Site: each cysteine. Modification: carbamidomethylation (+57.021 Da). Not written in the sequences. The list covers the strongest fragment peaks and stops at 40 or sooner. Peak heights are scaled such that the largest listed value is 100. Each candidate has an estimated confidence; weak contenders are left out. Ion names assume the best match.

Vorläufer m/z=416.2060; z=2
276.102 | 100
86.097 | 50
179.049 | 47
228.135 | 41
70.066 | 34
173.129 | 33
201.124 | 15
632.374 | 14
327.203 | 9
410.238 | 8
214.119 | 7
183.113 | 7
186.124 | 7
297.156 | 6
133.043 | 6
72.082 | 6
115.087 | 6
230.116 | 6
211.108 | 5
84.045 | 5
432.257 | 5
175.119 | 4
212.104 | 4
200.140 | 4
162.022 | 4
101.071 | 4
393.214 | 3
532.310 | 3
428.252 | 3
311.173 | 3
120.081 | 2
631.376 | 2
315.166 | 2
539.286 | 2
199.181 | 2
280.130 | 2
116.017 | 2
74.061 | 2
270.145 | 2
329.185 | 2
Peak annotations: 179.05 is y1 | 276.10 is y2 | 228.14 is b2 | 327.20 is b3 | 428.25 is b4 | 211.11 is b2-NH3 | 410.24 is b4-H2O | 539.29 is b5-NH3 | 200.14 is a2 | 173.13 is internal VT-CO | 183.11 is internal VT-H2O | 186.12 is internal NV-CO | 201.12 is internal VT | 212.10 is internal TQ-H2O | 214.12 is internal NV | 230.12 is internal TQ | 297.16 is internal NVT-H2O | 311.17 is internal VTQ-H2O | 315.17 is internal NVT | 329.19 is internal VTQ | 70.07 is imm P | 72.08 is imm V | 74.06 is imm T | 84.05 is imm Q-NH3 | 86.10 is imm L/I | 101.07 is imm Q | 133.04 is imm C(cam)
First choice: INVTQPC
Reliability: very strong, 98%
Modifications: only the fixed ones | Molecular formula: C34H58N10O12S | Calculated monoisotopic mass: 830.3956 Da | Precursor mass error: +2.2 ppm | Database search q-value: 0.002 | Protein match: Pyruvate carboxylase (SMACR_05967, A0A8S8ZUM7) | Protein's organism: Sordaria macrospora | Termini: one end was not made by the enzyme

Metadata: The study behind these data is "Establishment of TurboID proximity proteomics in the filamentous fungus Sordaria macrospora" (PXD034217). The sample material stems from Sordaria macrospora. Sample conditions: material: mycelium; medium: Sordaria Westergaard's medium with 50 nM biotin and 40 mg/L arginine; time: 4 days growth; treatment: biotin boost 10 µM, 30 min; extract: biotin affinity purification (Strep-Tactin). The proteins underwent trypsin digestion. Data acquired on Q Exactive HF. Fragment peaks have been charge-reduced to 1+ wherever their charge could be determined.